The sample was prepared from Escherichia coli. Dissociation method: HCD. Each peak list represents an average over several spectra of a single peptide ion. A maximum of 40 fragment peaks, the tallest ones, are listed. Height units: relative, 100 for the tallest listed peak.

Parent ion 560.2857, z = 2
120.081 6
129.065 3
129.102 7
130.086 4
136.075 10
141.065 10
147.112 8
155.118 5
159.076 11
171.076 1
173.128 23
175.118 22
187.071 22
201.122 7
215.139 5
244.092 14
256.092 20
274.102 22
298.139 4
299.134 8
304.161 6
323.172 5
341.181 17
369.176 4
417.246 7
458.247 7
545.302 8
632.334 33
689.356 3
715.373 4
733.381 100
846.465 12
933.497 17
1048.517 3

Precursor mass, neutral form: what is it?
1118.557 Da. Working: subtract the proton mass 1.00728 from the m/z, then multiply by 2.

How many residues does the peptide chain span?
A total of 10 residues.

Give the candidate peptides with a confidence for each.
- ADSITSQLER: 0.99

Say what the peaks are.
y1	175.118
y2	304.161
y3	417.246
y4	545.302
y5	632.334
y6	733.381
y7	846.465
y8	933.497
y9	1048.517
b2	187.071
b3	274.102
y6-H2O	715.373
y8-H2O²⁺	458.247
b3-H2O	256.092
b4-H2O	369.176
a2	159.076
internal-SI-CO	173.128
internal-SI	201.122
internal-IT	215.139

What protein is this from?
Small ribosomal subunit protein uS3 (rpsC, P0A7V3), residues 117 to 126.

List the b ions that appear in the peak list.
b2 and b3.

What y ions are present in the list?
y1, y2, y3, y4, y5, y6, y7, y8 and y9.